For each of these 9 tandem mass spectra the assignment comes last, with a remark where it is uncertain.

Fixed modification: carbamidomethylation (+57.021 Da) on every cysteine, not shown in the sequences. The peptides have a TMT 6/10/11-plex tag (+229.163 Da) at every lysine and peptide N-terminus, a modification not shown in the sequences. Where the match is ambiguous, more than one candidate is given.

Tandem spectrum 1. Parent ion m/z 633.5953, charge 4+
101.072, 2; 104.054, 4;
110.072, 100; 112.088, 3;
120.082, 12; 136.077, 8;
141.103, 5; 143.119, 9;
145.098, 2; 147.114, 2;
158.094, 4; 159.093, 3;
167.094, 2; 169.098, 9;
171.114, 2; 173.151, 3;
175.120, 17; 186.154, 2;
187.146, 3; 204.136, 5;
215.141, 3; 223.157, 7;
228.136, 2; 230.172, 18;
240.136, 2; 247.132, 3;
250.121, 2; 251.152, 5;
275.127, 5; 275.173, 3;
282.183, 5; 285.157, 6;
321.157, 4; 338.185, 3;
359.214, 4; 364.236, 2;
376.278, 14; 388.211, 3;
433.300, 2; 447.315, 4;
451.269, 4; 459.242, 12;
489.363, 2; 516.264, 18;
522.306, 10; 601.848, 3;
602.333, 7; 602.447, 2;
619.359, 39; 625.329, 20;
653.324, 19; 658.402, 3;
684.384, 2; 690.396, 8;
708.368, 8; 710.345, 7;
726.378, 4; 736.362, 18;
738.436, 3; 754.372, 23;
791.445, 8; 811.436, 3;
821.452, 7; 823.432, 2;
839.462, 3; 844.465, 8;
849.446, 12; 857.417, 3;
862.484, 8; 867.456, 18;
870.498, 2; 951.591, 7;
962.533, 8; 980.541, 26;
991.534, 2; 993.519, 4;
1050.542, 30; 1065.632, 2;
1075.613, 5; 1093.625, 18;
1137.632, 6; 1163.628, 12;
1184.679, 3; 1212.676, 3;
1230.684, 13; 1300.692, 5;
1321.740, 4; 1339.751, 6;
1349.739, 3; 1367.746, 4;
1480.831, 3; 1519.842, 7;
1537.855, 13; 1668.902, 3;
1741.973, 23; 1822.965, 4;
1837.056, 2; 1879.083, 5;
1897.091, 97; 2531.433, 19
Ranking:
1. NDGHTLLIHHIGMATAPALYR as its M+1 isotope	almost certain
Formula: C110[13C]4H181N32[15N]O30S
Intensity explained: 69%
Identified fragments: imm(M) (104.05) | imm(H) (110.07) | imm(R-NH3) (112.09) | imm(Y) (136.08) | int(AP-CO) (141.10) | int(IG-CO) (143.12) | y(1)-NH3 (158.09) | int(AP) (169.10) | int(IG) (171.11) | y(1) (175.12) | int(TL-CO) (187.15) | int(TL) (215.14) | int(IH-CO) (223.16) | intact tag (230.17) | int(APA) (240.14) | int(HH-CO) (247.13) | int(IH) (251.15) | int(HH) (275.13) | int(PAL) (282.18) | y(2)-NH3 (321.16) | y(2) (338.19) | int(LIH) (364.24) | int(IHH) (388.21) | y(3) (451.27) | b(2) (459.24) | b(3) (516.26) | y(4) (522.31) | y(5)-NH3 (602.33) | y(5) (619.36) | a(4) (625.33) | b(4) (653.32) | y(6) (690.40) | a(5) (726.38) | b(5)-H2O (736.36) | b(5) (754.37) | y(7) (791.45) | a(6) (839.46) | y(8)-H2O (844.47) | b(6)-H2O (849.45) | y(8) (862.48) | b(6) (867.46) | b(7)-H2O (962.53) | b(7) (980.54) | y(9) (993.52) | y(10) (1050.54) | a(8) (1065.63) | b(8)-H2O (1075.61) | b(8) (1093.63) | y(11) (1163.63) | b(9)-H2O (1212.68) | b(9) (1230.68) | y(12) (1300.69) | a(10) (1339.75) | b(10)-H2O (1349.74) | b(10) (1367.75) | b(11) (1480.83) | b(12)-H2O (1519.84) | b(12) (1537.86) | b(13) (1668.90) | b(15)-H2O (1822.97)

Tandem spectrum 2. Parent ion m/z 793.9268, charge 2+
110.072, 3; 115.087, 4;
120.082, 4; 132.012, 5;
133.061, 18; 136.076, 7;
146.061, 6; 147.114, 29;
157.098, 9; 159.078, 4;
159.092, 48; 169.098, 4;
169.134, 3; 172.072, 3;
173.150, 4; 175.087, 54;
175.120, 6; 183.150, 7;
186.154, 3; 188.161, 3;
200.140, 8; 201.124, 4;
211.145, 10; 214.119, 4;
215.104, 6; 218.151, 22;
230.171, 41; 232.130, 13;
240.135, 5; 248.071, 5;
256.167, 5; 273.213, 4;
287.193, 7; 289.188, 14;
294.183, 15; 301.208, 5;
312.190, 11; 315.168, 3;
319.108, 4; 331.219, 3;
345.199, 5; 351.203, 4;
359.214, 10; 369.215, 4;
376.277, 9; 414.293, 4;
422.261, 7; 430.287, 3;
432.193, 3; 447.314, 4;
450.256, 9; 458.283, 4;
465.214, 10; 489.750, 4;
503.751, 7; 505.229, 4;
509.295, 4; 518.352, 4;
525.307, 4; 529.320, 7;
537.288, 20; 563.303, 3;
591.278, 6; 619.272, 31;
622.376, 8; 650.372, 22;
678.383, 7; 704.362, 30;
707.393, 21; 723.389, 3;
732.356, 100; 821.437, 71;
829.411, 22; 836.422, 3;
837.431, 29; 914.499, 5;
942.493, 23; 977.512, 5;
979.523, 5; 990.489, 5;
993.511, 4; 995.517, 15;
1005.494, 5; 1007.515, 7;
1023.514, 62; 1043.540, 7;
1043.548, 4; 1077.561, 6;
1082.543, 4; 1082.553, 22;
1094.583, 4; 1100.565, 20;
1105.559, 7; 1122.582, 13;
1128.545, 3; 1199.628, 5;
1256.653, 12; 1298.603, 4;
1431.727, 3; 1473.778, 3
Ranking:
1. DCNLPLTGVGVVN	almost certain
Formula: C65[13C]4H116N17[15N]O22S
Intensity explained: 36%
Identified fragments: y(1) (133.06) | y(2)-H2O (214.12) | y(2)-NH3 (215.10) | intact tag (230.17) | y(2) (232.13) | int(VGV) (256.17) | int(PLT-H2O) (294.18) | int(PLT) (312.19) | int(TGVG) (315.17) | b(1) (345.20) | int(PLTG) (369.22) | b(2) (505.23) | int(PLTGVG) (525.31) | a(3) (591.28) | b(3) (619.27) | a(4) (704.36) | b(4) (732.36) | b(5) (829.41) | a(6) (914.50) | b(6) (942.49) | b(7) (1043.54) | b(8)-H2O (1082.55) | b(8) (1100.57) | b(9) (1199.63) | b(10) (1256.65)

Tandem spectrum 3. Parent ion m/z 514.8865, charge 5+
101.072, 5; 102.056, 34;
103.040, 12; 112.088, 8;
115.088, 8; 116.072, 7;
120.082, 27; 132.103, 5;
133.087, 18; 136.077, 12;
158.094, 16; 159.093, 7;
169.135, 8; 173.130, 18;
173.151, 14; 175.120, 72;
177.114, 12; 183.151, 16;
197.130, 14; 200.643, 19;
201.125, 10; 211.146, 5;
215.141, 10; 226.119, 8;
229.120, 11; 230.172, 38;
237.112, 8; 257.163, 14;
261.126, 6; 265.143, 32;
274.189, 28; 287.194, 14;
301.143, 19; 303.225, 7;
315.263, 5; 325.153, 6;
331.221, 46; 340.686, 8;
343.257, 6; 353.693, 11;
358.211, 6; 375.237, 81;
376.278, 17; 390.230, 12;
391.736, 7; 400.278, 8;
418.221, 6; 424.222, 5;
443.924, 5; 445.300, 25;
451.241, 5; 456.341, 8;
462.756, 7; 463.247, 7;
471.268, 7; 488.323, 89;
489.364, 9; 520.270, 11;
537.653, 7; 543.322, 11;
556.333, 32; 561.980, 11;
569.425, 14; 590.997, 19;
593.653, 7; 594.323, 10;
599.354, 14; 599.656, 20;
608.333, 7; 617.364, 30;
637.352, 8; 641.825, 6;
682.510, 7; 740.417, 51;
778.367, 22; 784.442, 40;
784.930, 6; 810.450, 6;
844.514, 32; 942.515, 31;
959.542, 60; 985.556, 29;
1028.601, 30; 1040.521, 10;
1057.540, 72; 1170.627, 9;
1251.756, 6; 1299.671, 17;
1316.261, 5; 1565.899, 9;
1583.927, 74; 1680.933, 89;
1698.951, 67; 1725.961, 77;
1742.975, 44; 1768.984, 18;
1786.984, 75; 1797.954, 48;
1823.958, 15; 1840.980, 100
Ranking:
1. TPQIDPILLRPVDDLELTVR with a calcium ion in place of two protons (+37.947 Da); the site is not settled	highly likely
Identified fragments: imm(Q) (101.07) | imm(E) (102.06) | imm(R-NH3) (112.09) | y(1)-NH3 (158.09) | y(1) (175.12) | intact tag (230.17) | y(2)-NH3 (257.16) | y(2) (274.19) | a(1) (303.23) | b(1) (331.22) | y(3)-NH3 (358.21) | y(3) (375.24) | a(2) (400.28) | y(4) (488.32) | b(3) (556.33) | y(5)-H2O (599.35) | y(5) (617.36) | b(5) (784.44) | b(13) (1725.96) | y(15)-H2O (1768.98) | y(15) (1786.98) | b(14)-NH3 (1823.96) | b(14) (1840.98)

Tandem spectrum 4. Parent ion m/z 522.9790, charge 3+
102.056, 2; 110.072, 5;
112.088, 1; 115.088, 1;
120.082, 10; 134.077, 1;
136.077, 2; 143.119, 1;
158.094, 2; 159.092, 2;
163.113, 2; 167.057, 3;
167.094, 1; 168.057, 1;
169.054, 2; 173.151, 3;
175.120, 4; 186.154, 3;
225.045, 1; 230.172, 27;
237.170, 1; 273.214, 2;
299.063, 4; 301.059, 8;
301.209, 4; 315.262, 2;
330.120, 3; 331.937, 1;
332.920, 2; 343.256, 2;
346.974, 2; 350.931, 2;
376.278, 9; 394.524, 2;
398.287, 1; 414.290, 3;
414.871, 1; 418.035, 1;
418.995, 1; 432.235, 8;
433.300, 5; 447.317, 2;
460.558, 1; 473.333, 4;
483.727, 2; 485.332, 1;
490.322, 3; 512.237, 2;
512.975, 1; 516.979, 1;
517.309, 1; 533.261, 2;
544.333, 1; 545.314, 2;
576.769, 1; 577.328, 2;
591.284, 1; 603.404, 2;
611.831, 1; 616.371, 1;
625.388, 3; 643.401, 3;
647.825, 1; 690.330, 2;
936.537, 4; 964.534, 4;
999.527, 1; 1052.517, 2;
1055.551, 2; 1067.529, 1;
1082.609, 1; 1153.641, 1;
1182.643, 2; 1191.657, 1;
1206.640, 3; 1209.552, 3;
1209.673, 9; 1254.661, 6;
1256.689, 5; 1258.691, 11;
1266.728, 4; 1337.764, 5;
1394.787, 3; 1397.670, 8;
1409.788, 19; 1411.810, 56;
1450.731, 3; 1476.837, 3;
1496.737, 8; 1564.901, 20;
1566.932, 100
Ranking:
1. AIASAVAEAVGK plus a sodium ion in place of a proton (+21.982 Da), site not determined	about even
Identified fragments: intact tag (230.17) | a(1) (273.21) | b(1) (301.21) | y(1) (376.28) | b(2) (414.29) | y(2) (433.30) | b(3) (485.33) | prec-H2O³⁺ (516.98) | prec-NH3³⁺ (517.31) | y(10)²⁺ (577.33) | y(4) (603.40) | b(5)-H2O (625.39) | b(5) (643.40) | a(8) (936.54) | b(8) (964.53) | y(9) (1082.61) | y(10) (1153.64) | b(11) (1191.66) | y(11) (1266.73) | prec (1566.93)

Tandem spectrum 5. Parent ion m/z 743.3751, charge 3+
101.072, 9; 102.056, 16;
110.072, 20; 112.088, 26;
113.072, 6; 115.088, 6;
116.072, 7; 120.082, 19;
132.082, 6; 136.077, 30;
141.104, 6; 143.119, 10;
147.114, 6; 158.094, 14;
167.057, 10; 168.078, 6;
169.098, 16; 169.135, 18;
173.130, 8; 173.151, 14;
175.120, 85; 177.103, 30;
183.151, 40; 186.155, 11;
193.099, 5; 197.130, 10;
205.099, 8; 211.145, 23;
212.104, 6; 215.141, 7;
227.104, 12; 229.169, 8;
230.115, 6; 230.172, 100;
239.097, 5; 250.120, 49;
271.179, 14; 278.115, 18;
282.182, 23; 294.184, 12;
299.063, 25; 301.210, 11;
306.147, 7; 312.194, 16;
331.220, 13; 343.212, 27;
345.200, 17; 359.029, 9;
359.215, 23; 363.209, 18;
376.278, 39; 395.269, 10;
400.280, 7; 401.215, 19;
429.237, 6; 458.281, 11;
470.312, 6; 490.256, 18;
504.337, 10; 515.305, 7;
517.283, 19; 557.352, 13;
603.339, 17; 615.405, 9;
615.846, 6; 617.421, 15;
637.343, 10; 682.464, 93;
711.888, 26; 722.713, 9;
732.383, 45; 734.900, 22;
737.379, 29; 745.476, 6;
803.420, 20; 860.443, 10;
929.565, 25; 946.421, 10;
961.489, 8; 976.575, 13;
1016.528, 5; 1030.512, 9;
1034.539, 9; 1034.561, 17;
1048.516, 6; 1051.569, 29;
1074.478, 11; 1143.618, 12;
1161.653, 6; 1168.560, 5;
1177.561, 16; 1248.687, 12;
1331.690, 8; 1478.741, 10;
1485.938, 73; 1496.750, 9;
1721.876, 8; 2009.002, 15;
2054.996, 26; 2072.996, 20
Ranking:
1. EMLEAGTSEP(ox)VNAPRPER	more likely than not
Identified fragments: imm(E) (102.06) | imm(R-NH3) (112.09) | y(1)-NH3 (158.09) | y(1) (175.12) | int(AGT-H2O) (212.10) | int(AGT) (230.12) | intact tag (230.17) | a(1) (331.22) | b(1) (359.22) | y(6)²⁺ (363.21) | y(3) (401.22) | b(2) (490.26) | y(9)-H2O²⁺ (517.28) | b(3) (603.34) | y(5)-NH3 (637.34) | b(4) (732.38) | prec-H2O³⁺ (737.38) | b(5) (803.42) | b(6) (860.44) | b(7) (961.49) | b(8)-H2O (1030.51) | y(9)-NH3 (1034.54) | b(8) (1048.52) | y(9) (1051.57) | b(9) (1177.56) | y(14)-H2O (1478.74) | y(14) (1496.75)

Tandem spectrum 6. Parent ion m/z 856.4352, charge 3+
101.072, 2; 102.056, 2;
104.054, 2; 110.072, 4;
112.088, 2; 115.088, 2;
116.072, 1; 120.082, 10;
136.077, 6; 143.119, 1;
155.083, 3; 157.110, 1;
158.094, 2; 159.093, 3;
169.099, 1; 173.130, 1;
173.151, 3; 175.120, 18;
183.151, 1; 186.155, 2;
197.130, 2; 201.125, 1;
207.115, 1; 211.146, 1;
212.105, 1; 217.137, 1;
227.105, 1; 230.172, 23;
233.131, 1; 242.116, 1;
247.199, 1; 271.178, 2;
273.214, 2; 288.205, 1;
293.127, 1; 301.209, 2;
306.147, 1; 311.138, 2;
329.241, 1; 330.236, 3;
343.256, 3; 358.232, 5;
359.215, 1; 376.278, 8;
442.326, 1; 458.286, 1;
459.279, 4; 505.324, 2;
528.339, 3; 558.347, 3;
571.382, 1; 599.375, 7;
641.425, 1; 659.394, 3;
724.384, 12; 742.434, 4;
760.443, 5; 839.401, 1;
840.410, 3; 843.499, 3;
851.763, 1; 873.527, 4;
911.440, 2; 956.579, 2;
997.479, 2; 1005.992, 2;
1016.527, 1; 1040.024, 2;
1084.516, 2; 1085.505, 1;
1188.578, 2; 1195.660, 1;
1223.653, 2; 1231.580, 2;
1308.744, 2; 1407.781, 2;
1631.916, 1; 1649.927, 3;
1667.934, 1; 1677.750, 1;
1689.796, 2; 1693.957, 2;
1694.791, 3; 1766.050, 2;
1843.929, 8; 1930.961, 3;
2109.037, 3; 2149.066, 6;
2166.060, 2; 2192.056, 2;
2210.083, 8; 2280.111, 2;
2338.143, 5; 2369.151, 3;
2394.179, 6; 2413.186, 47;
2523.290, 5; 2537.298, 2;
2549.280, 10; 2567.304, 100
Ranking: unknown

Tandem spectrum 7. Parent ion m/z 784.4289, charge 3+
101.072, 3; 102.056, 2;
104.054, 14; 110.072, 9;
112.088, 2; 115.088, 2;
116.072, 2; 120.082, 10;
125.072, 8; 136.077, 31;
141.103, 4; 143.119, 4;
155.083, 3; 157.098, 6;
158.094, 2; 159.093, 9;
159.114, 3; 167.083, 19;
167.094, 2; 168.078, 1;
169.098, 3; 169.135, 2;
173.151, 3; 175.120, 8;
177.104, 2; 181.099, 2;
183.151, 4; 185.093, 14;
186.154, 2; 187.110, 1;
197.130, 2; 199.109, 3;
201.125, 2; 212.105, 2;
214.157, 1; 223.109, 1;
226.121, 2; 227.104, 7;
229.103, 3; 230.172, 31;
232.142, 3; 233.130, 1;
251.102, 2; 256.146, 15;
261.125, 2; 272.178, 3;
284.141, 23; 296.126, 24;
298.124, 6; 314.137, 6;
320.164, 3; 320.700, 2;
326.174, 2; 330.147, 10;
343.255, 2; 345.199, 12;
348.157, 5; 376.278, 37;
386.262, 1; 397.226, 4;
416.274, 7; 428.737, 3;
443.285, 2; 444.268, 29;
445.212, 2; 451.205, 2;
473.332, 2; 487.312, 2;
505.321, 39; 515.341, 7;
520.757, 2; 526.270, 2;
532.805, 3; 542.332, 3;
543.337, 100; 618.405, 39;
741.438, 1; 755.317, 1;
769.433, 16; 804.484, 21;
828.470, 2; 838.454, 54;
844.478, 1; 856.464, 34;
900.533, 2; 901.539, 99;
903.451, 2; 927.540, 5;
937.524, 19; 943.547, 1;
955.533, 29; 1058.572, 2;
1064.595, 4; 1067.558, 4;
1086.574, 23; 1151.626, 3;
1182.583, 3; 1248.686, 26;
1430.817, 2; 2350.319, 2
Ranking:
1. DVVPESVM(ox)PSYPWLEK as its M+1 isotope	about even
2. DVVPESVMP(ox)SYPWLEK as its M+1 isotope	about even
The peaks do not settle the modification site.
Identified fragments (best match): imm(E) (102.06) | imm(M) (104.05) | imm(Y) (136.08) | int(PS-CO) (157.10) | imm(W) (159.09) | int(SV-CO) (159.11) | int(PS-H2O) (167.08) | int(SV-H2O) (169.10) | int(VP-CO) (169.14) | int(PS) (185.09) | int(SV) (187.11) | int(VP) (197.13) | int(PE-CO) (199.11) | int(SY-CO) (223.11) | int(PE) (227.10) | intact tag (230.17) | int(YP-CO) (233.13) | int(SY) (251.10) | int(PW-CO) (256.15) | int(YP) (261.13) | int(PW) (284.14) | int(PES-H2O) (296.13) | int(PES) (314.14) | int(VPE) (326.17) | int(PSY-H2O) (330.15) | b(1) (345.20) | int(PSY) (348.16) | y(1) (376.28) | int(PWL) (397.23) | a(2) (416.27) | b(2) (444.27) | int(PSYP) (445.21) | y(2)-H2O (487.31) | y(2) (505.32) | a(3) (515.34) | int(PWLE) (526.27) | y(6)²⁺ (532.81) | b(3) (543.34) | y(3) (618.41) | a(5) (741.44) | b(5) (769.43) | y(4) (804.48) | a(6) (828.47) | b(6)-H2O (838.45) | b(6) (856.46) | y(5) (901.54) | a(7) (927.54) | b(7)-H2O (937.52) | b(7) (955.53) | y(6) (1064.60) | y(7) (1151.63) | y(8) (1248.69)

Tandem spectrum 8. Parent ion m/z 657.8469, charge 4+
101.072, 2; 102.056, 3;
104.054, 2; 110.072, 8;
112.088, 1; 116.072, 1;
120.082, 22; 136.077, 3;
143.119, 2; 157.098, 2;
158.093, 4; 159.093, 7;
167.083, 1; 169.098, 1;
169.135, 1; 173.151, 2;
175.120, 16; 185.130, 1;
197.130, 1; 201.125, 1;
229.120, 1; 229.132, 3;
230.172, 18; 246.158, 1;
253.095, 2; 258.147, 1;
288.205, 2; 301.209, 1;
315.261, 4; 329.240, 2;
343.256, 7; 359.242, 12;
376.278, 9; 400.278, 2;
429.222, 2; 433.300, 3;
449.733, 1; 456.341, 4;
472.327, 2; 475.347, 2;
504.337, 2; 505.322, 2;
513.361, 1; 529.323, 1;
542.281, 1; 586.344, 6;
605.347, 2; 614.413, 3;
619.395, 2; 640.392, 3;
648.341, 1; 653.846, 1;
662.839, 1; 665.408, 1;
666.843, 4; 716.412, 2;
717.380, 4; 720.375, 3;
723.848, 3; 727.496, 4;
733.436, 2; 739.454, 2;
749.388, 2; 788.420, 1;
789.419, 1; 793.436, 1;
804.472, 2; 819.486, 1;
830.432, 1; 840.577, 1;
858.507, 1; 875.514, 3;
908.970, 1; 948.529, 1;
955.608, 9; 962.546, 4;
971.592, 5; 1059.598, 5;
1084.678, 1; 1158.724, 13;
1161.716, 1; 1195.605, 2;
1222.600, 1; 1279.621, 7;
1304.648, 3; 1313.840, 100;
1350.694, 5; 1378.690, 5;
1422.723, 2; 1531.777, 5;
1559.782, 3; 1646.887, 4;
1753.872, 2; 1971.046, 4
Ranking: no confident match

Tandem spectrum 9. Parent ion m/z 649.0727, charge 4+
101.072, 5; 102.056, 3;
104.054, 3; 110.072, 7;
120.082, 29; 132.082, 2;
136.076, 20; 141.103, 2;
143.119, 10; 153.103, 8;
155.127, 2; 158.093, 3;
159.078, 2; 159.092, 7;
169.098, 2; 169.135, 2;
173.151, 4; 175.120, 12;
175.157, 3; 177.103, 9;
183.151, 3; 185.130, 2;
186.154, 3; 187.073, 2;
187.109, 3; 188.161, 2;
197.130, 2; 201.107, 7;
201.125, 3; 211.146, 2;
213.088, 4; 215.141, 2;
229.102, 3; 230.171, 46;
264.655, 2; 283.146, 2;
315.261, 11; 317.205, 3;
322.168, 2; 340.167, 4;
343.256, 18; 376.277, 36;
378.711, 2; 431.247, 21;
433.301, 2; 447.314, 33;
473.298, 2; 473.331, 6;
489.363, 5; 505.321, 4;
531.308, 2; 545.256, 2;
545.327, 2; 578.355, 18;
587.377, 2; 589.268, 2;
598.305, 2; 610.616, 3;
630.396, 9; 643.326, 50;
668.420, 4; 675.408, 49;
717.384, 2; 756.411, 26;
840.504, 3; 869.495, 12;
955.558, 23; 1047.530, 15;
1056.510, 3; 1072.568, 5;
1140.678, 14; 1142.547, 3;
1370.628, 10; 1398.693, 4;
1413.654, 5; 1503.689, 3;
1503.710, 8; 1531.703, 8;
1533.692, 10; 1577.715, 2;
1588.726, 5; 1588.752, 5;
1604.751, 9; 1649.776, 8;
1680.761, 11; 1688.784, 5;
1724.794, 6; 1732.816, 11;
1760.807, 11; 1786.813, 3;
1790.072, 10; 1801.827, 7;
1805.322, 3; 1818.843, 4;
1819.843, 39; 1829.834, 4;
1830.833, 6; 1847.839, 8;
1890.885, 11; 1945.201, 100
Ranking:
1. SNPDIIFYGGAETQSAPMAK + a calcium ion in place of two protons (+37.947 Da) (site open)	highly likely
Identified fragments: imm(Q) (101.07) | imm(M) (104.05) | imm(F) (120.08) | imm(Y) (136.08) | int(AP-CO) (141.10) | int(SA) (159.08) | int(AP) (169.10) | int(PM-CO) (201.11) | int(PD) (213.09) | int(PM) (229.10) | intact tag (230.17) | b(1) (317.21) | y(1) (376.28) | b(2) (431.25) | y(2) (447.31) | y(3) (578.36) | b(4) (643.33) | y(4) (675.41) | b(5) (756.41) | b(6) (869.50) | a(12) (1503.71) | b(12) (1531.70) | y(13) (1577.72) | y(14) (1724.79) | a(14) (1732.82) | b(14) (1760.81) | a(15) (1819.84) | b(15)-H2O (1829.83) | b(15)-H2O isotope (1830.83) | b(15) (1847.84)

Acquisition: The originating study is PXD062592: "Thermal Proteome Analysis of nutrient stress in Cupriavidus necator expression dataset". Sampled organism(s): Cupriavidus necator H16. For digestion, trypsin was used. Instrument of acquisition: Q Exactive. Processing: isotope clusters collapsed and converted to charge 1; other peaks left as measured.